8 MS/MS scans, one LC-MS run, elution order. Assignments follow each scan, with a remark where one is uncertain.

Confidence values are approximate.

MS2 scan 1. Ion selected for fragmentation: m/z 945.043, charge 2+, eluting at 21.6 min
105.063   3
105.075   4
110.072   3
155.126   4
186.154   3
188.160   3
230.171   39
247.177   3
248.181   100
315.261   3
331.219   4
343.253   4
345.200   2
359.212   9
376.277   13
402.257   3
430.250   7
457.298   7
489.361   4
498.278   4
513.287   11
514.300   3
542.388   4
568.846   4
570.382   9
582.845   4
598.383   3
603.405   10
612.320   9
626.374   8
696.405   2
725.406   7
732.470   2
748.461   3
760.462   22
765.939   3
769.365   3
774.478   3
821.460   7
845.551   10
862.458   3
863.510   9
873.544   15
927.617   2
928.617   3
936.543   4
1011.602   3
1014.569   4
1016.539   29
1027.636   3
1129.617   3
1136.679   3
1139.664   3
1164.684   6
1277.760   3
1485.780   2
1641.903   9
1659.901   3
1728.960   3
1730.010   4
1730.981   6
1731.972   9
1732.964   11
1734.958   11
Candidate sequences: no peptide assigned
Precursor neutral mass: 1888.071 Da

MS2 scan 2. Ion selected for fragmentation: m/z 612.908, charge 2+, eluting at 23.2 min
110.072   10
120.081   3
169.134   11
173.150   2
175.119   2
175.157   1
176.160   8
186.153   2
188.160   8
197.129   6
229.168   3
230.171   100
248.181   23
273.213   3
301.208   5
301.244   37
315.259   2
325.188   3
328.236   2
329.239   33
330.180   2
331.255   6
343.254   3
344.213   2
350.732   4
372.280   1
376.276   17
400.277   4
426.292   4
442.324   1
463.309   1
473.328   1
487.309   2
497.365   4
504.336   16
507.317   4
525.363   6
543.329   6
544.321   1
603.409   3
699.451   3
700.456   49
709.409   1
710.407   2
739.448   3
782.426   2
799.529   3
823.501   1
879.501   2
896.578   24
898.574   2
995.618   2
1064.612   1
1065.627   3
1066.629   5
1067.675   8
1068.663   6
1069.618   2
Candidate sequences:
1. (tmt)-VPVPVQK(tmt), 0.99
Bonds covered: 6 of 6 | Precursor neutral mass: 1223.801 Da
Interpreted peaks: 169.134 int PV-CO, 197.129 int PV, 230.171 whole tag, 301.244 a1, 325.188 int PVQ, 329.239 b1, 350.732 y4²⁺, 376.276 y1, 426.292 b2, 487.309 y2-NH3, 497.365 a3, 504.336 y2, 525.363 b3, 603.409 y3, 700.456 y4, 799.529 y5, 896.578 y6

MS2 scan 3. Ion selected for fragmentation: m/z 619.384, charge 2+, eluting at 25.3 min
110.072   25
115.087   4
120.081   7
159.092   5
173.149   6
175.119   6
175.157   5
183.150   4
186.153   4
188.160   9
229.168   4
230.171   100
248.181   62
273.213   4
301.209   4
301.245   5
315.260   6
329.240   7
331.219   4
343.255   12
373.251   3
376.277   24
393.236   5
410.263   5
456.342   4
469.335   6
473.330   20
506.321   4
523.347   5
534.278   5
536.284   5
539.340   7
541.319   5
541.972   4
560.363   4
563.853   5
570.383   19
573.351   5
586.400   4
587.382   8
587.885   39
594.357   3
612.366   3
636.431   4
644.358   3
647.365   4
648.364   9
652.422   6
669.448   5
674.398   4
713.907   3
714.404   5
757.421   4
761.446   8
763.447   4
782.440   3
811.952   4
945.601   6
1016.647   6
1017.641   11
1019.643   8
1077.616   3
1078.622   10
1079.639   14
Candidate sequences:
1. (tmt)-LLGEGYK(tmt), 0.45
2. (tmt)-LLMSSTK(tmt), 0.15
More than one peptide fits the precursor and some of the fragments.
Precursor neutral mass: 1236.753 Da
Interpreted peaks (best match): 230.171 whole tag, 315.260 a1, 343.255 b1, 376.277 y1, 456.342 b2, 539.340 y2

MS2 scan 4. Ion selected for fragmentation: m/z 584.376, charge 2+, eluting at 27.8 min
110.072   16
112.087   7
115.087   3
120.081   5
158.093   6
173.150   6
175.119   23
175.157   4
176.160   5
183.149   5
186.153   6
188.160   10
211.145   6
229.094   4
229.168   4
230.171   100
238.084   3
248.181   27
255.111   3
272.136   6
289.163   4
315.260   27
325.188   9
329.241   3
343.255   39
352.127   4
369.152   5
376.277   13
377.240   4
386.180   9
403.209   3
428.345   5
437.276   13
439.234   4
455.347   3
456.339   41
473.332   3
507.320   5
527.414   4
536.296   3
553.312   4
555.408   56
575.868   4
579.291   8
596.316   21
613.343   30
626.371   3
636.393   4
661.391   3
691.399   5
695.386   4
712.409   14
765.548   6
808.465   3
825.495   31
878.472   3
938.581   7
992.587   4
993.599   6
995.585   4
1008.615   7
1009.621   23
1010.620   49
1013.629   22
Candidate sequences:
1. (tmt)-IIVPLNNR, 0.99
Bonds covered: 6 of 7 | Precursor neutral mass: 1166.737 Da
Interpreted peaks: 112.087 imm(R-NH3), 158.093 y1-NH3, 175.119 y1, 183.149 int PL-CO, 211.145 int PL, 229.094 int NN, 230.171 whole tag, 272.136 y2-NH3, 289.163 y2, 315.260 a1, 325.188 int PLN, 343.255 b1, 386.180 y3-NH3, 403.209 y3, 428.345 a2, 439.234 int PLNN, 456.339 b2, 527.414 a3, 555.408 b3, 575.868 prec-NH3²⁺, 596.316 y5-NH3, 613.343 y5, 695.386 y6-NH3, 712.409 y6, 765.548 b5, 808.465 y7-NH3, 825.495 y7

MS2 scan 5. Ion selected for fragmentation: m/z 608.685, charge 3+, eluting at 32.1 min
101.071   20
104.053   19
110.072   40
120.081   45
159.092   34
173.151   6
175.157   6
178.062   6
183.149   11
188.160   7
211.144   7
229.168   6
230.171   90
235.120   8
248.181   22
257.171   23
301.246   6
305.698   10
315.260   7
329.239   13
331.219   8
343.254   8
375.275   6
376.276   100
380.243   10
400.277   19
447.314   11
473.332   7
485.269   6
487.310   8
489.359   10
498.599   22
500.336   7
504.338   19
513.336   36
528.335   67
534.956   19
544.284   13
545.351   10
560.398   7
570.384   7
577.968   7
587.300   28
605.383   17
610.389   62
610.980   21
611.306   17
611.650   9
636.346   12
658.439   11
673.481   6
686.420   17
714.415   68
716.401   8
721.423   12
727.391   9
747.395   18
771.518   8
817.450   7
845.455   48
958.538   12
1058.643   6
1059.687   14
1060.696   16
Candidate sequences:
1. (tmt)-VAQWMIQQPHK(tmt), 0.99
Bonds covered: 9 of 10 | Precursor neutral mass: 1823.033 Da
Interpreted peaks: 101.071 imm(Q), 104.053 imm(M), 110.072 imm(H), 159.092 imm(W), 230.171 whole tag, 235.120 int PH, 257.171 y2²⁺, 301.246 a1, 305.698 y3²⁺, 329.239 b1, 376.276 y1, 400.277 b2, 500.336 a3, 513.336 y2, 528.335 b3, 610.389 y3, 686.420 a4, 714.415 b4, 721.423 y4-NH3, 845.455 b5, 958.538 b6

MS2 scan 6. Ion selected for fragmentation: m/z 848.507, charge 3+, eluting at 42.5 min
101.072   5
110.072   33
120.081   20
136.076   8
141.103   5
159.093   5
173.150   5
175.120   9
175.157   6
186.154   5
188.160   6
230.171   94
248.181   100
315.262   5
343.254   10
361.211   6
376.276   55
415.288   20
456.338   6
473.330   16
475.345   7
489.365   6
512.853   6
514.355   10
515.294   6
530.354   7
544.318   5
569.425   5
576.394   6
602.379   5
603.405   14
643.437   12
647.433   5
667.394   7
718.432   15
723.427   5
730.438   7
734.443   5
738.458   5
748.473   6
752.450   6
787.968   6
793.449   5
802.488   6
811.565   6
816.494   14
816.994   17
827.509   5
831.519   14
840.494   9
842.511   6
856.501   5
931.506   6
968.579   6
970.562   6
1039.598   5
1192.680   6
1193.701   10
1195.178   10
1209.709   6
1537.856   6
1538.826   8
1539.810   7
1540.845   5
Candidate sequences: no reliable match
Precursor neutral mass: 2542.499 Da

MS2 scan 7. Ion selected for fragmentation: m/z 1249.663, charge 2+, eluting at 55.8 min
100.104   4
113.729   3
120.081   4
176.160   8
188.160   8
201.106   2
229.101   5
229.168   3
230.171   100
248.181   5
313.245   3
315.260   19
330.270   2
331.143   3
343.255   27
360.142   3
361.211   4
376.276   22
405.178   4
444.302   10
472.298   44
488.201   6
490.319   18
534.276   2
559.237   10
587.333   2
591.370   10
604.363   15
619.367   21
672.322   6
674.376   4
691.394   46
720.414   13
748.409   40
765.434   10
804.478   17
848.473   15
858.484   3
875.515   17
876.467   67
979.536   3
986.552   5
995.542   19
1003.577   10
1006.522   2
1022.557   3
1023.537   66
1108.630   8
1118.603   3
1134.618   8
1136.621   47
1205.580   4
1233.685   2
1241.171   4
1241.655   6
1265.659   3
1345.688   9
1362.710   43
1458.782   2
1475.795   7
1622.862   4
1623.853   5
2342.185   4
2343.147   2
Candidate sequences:
1. (tmt)-IEFEQFLPMMQAISNNK(tmt), 0.99
Bonds covered: 16 of 16 | Precursor neutral mass: 2497.311 Da
Interpreted peaks: 120.081 imm(F), 201.106 int PM-CO, 229.101 int PM, 230.171 whole tag, 315.260 a1, 331.143 int MQA, 343.255 b1, 360.142 int PMM, 376.276 y1, 405.178 int FEQ, 444.302 a2, 472.298 b2, 488.201 int PMMQ, 490.319 y2, 559.237 int PMMQA, 587.333 y3-NH3, 591.370 a3, 604.363 y3, 619.367 b3, 672.322 int PMMQAI, 691.394 y4, 720.414 a4, 748.409 b4, 804.478 y5, 848.473 a5, 858.484 y6-NH3, 875.515 y6, 876.467 b5, 986.552 y7-NH3, 995.542 a6, 1003.577 y7, 1023.537 b6, 1108.630 a7, 1118.603 b7-H2O, 1134.618 y8, 1136.621 b7, 1233.685 b8, 1265.659 y9, 1345.688 y10-NH3, 1362.710 y10, 1475.795 y11, 1622.862 y12, 1623.853 y12 13C

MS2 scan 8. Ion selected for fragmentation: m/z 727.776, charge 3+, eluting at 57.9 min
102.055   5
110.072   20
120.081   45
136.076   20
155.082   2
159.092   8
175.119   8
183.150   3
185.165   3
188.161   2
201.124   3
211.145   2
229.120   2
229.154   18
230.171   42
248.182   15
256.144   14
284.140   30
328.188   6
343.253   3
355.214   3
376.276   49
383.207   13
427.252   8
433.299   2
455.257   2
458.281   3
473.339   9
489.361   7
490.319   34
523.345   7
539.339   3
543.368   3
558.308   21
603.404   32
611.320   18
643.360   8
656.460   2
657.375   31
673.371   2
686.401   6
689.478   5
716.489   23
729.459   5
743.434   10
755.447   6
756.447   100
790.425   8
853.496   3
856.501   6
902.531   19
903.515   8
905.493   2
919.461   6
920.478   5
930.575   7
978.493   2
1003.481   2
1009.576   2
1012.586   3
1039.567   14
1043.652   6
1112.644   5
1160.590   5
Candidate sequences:
1. (tmt)-VNDVVPWVLDVILNK(tmt), 0.99
Bonds covered: 11 of 14 | Precursor neutral mass: 2180.306 Da
Interpreted peaks: 159.092 imm(W), 201.124 int LD-CO, 229.120 int LD, 230.171 whole tag, 256.144 int PW-CO, 284.140 int PW, 328.188 int VLD, 376.276 y1, 383.207 int VPW, 427.252 int VLDV, 490.319 y2, 558.308 b3, 603.404 y3, 611.320 int PWVLD, 657.375 b4, 716.489 y4, 756.447 b5, 853.496 b6, 930.575 y6, 1039.567 b7, 1043.652 y7

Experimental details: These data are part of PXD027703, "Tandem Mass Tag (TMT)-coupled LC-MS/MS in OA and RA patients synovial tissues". The analysed material came from Homo sapiens. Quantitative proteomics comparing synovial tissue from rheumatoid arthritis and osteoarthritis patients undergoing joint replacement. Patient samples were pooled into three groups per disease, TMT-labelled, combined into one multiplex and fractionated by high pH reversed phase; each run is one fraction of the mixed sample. Enzyme used for proteolysis: trypsin. The fragmentation method was HCD, and the measurements were made on Q Exactive.